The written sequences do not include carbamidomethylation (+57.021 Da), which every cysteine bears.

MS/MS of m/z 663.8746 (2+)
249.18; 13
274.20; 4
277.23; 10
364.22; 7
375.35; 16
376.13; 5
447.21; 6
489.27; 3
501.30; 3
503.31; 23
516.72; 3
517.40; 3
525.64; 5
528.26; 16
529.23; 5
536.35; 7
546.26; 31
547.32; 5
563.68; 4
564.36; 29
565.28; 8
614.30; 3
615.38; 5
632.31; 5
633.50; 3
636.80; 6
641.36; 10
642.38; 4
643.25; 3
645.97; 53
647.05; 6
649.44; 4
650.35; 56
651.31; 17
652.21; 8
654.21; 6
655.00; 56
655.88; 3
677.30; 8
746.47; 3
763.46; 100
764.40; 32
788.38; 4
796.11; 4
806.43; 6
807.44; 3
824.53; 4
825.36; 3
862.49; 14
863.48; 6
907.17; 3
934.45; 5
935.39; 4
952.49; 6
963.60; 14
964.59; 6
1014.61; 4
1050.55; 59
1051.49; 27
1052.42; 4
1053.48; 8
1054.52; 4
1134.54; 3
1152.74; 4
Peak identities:
274.20 y2
375.35 y3
503.31 y4
650.35 y5
763.46 y6
862.49 y7
963.60 y8
1050.55 y9
277.23 b2
364.22 b3
564.36 b5
677.30 b6
824.53 b7
952.49 b8
1053.48 b9
1152.74 b10
632.31 y5-H2O
746.47 y6-NH3
447.21 b4-H2O
546.26 b5-H2O
806.43 b7-H2O
934.45 b8-H2O
1134.54 b10-H2O
249.18 a2
536.35 a5
649.44 a6
655.00 prec-H2O^2+
547.32 b5-H2O iso1
565.28 b5 iso1
651.31 y5 iso1
764.40 y6 iso1
807.44 b7-H2O iso1
863.48 y7 iso1
964.59 y8 iso1
1051.49 y9 iso1
1054.52 b9 iso1
Hits:
#1 YLSTVLFQTVR, 0.99
Modifications: none | Elemental formula: C62H99N15O17 | Error: +0.2 ppm | Bond coverage: 9 of 10 | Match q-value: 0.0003 | Source protein: Cysteine synthase (KP509_03G091800, A0A8T2V619) | Position in protein: 393-403 | Species: Ceratopteris richardii

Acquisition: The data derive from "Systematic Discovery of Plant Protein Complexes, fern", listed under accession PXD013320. The specimen is from Ceratopteris richardii. The proteins were cleaved with trypsin. Spectra were acquired on Orbitrap Fusion. Low-resolution MS/MS; allow 0.5 m/z on fragment masses.